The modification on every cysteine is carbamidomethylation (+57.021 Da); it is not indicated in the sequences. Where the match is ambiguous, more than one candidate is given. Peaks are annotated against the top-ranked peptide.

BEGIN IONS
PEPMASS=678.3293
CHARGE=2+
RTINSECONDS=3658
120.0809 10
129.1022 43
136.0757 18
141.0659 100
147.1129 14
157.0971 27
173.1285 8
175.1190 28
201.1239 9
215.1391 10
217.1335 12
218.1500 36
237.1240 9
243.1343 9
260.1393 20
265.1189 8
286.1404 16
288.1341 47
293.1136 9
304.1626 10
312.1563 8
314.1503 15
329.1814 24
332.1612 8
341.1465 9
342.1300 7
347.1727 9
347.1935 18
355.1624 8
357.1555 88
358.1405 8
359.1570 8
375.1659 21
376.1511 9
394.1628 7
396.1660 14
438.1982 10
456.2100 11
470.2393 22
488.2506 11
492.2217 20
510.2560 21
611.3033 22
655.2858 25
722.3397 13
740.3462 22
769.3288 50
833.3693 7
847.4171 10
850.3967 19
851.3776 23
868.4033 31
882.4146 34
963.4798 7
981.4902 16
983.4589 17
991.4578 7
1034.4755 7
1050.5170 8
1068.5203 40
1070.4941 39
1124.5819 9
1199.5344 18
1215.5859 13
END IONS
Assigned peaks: 147.1129 is y1 +K, 218.1500 is y2 +A, 347.1935 is y3 +E, 510.2560 is y4 +Y, 611.3033 is y5 +T, 740.3462 is y6 +E, 868.4033 is y7 +Q, 981.4902 is y8 +L, 1068.5203 is y9 +S, 1215.5859 is y10 +F, 141.0659 is b1 +[Carbamyl]-P, 288.1341 is b2 +F, 375.1659 is b3 +S, 488.2506 is b4 +L, 129.1022 is y1-H2O, 201.1239 is y2-NH3, 329.1814 is y3-H2O, 722.3397 is y6-H2O, 850.3967 is y7-H2O, 851.3776 is y7-NH3, 963.4798 is y8-H2O, 1050.5170 is y9-H2O, 357.1555 is b3-H2O, 470.2393 is b4-H2O, 991.4578 is b8-H2O, 260.1393 is a2, 347.1727 is a3, 237.1240 is int. TY-CO, 265.1189 is int. TY, 293.1136 is int. YE, 341.1465 is int. QET-H2O, 359.1570 is int. QET, 376.1511 is int. ETY-H2O, 394.1628 is int. ETY, 120.0809 is immonium F, 136.0757 is immonium Y
Candidates, best first:
#1 [Carbamyl]-PFSLQETYEAK | firm, 99%
Calculated mass: 1354.6405 Da
Precursor mass error: +2.6 ppm
Cleavages seen: 10 of 10
Residues whose order the peaks leave open: none

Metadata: This one is from Homo sapiens. Sample conditions: clinical group: histologically normal; time: adult; material: CD4+ T cells; extract: basic reversed-phase peptide fractionation; method: basic reversed-phase fractionation, LTQ Orbitrap Elite; fraction: 05. Protein digestion was performed with trypsin. The fragments were produced by HCD.